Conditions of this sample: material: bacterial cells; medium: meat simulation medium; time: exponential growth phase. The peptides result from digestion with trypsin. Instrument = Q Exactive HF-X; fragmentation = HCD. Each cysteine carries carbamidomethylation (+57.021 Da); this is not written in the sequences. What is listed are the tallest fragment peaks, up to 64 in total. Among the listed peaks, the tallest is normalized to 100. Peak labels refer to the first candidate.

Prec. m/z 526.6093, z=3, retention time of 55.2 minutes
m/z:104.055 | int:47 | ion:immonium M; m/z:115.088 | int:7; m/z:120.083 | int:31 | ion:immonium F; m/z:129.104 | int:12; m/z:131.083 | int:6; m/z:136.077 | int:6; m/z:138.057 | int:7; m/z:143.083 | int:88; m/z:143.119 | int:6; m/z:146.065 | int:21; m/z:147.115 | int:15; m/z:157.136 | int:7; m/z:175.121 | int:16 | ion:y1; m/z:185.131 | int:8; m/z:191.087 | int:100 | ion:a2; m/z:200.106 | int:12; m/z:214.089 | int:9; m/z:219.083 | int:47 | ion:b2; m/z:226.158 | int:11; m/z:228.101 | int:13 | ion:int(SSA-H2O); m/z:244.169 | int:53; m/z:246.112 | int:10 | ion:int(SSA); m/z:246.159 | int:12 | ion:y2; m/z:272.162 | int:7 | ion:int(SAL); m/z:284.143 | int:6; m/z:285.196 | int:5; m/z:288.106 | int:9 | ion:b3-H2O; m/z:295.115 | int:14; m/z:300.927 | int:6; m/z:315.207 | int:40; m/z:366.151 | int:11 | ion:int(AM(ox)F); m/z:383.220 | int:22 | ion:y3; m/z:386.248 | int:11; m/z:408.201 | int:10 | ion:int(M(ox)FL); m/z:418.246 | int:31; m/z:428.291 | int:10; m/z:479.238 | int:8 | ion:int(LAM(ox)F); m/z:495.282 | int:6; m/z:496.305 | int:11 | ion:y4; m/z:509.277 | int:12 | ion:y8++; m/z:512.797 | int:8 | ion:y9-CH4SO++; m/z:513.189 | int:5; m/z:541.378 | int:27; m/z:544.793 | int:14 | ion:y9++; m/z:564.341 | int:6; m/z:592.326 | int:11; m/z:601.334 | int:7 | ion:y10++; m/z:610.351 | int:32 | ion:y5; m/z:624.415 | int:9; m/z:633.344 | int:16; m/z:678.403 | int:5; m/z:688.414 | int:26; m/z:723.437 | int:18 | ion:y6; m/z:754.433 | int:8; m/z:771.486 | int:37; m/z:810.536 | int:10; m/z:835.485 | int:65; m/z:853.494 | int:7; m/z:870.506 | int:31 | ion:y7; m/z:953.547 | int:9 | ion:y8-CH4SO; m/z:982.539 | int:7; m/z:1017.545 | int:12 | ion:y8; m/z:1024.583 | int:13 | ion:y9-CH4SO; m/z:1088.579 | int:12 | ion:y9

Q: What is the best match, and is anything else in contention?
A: MSSALAM(ox)FLNIHAR
P(correct): 0.99

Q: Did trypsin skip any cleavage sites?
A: None.